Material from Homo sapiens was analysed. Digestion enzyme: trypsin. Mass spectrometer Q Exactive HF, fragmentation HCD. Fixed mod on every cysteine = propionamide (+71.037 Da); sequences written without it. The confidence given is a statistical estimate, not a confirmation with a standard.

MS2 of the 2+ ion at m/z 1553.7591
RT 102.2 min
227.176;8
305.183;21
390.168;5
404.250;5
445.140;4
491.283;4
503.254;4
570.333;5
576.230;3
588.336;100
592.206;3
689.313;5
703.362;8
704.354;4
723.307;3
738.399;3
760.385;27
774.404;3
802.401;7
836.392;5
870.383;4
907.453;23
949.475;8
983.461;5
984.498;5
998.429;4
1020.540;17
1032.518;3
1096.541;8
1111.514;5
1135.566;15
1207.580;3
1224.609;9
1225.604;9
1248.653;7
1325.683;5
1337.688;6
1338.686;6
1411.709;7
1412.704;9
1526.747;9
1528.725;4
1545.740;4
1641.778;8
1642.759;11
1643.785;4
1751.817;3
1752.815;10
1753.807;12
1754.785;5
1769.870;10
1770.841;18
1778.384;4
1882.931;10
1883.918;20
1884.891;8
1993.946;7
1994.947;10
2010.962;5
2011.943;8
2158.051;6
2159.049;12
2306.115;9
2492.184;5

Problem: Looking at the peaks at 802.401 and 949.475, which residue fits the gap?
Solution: The gap equals 147.074 and corresponds to phenylalanine (F), which has a residue mass of 147.068.

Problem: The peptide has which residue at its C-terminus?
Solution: Lysine (K).

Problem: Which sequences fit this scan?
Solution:
1) ILLEM(ox)GEFFQIQDDYLDLFGDPSVTGK 0.99

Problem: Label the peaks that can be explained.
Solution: 227.176 -> b2, 305.183 -> y3, 390.168 -> internal-LEM(ox), 404.250 -> y4, 491.283 -> y5, 503.254 -> internal-LLEM(ox), 570.333 -> y6-H2O, 588.336 -> y6, 703.362 -> y7, 760.385 -> y8, 774.404 -> a7, 802.401 -> b7, 907.453 -> y9, 949.475 -> b8, 1020.540 -> y10, 1096.541 -> b9, 1135.566 -> y11, 1207.580 -> b10-NH3, 1224.609 -> b10, 1225.604 -> b10 M+1, 1248.653 -> y12, 1337.688 -> b11, 1338.686 -> b11 M+1, 1411.709 -> y13, 1412.704 -> y13 M+1, 1526.747 -> y14, 1641.778 -> y15, 1751.817 -> y16-H2O, 1752.815 -> y16-NH3, 1753.807 -> y16-NH3 M+1, 1882.931 -> y17, 1993.946 -> y18-NH3, 1994.947 -> y18-NH3 M+1, 2010.962 -> y18, 2158.051 -> y19, 2159.049 -> y19 M+1

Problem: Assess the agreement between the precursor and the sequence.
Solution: The error is +4.6 ppm, given a calculated m/z of 1553.7519.